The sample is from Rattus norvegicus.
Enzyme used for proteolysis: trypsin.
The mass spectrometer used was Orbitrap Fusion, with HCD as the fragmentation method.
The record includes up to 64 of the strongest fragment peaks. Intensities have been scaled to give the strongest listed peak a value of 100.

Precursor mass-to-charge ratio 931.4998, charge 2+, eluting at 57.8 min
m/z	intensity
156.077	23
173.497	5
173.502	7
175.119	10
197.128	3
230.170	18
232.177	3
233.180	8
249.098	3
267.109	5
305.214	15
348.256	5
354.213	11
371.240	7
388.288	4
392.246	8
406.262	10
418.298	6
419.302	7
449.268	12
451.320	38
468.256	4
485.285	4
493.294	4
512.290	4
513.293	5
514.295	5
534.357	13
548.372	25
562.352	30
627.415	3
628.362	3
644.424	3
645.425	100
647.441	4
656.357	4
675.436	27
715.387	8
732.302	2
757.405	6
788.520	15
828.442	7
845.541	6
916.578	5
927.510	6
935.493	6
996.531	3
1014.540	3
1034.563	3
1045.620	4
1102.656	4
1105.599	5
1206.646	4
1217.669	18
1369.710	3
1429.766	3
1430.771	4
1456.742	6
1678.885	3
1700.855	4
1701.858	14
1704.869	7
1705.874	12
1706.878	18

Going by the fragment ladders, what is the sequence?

Precursor neutral mass is 1860.985 Da (m/z 931.4998, charge state 2+).

y series, C-terminal end first, starting from the mass of water plus a proton (19.018):
y1 175.119: +156.101 = R
y3 371.240: +196.121 = a mass that would fit P + V
y4 485.285: +114.045 = N
y? 935.493: +450.208 = a gap that this step does not resolve
y? 1034.563: +99.070 = V
y? 1105.599: +71.036 = A
y? 1206.646: +101.047 = T
y? 1369.710: +163.064 = Y
y? 1456.742: +87.032 = S
Last y ion to whole peptide (MH+): 405.25 = T with the terminal +304.21

b ladder, starting at 1.007 for a proton, read from the N-terminus:
b1 406.262: +405.255 = T with the terminal +304.21
b2 493.294: +87.032 = S
b3 656.357: +163.063 = Y
b4 757.405: +101.048 = T
b5 828.442: +71.037 = A
b6 927.510: +99.068 = V
b7 1014.540: +87.030 = S

Across the two ladders, b 1014.540 to the complement of y 485.285: 363.17 = a gap that this step does not resolve

Putting the steps together: [+304.2071]-TSYTAVS[363.17 Da]N[196.121 Da]R. This is not a full sequence.

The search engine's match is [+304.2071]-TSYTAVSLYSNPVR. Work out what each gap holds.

- LYS: calculated 363.179, observed 363.17
- PV: calculated 196.121, observed 196.121
Its calculated mass is 1860.991 Da, and the precursor gives 1860.985.

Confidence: confident
Identified fragments: 305.214 = intact tag; 354.213 = y3-17; 406.262 = b1; 175.119 = y1; 371.240 = y3; 828.442 = b5; 927.510 = b6; 757.405 = b4; 935.493 = y8; 1456.742 = y13; 1105.599 = y10; 1206.646 = y11; 493.294 = b2; 485.285 = y4; 656.357 = b3; 1034.563 = y9; 1369.710 = y12; 996.531 = b7-18; 628.362 = a3; 1014.540 = b7